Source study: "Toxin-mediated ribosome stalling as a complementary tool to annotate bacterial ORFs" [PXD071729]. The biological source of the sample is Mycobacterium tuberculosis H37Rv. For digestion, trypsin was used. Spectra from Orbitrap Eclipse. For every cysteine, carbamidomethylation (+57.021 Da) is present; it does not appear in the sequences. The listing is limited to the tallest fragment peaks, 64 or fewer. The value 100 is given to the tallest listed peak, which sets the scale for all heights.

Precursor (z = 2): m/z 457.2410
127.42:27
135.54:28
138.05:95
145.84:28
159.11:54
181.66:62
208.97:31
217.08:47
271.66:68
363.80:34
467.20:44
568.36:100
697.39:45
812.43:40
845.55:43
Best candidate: TDEPRPAK
Probability: 90%
Modified residues: none; Chemical formula: C38H64N12O14; Calculated mass: 912.4665 Da; Share of listed intensity explained: 31%; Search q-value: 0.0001; Species: Mycobacterium tuberculosis; Neutral mass: 912.467 Da; Residues the ladder does not order: P4-K8
Identified fragments: y5 = 568.36; y6 = 697.39; y7 = 812.43; b2 = 217.08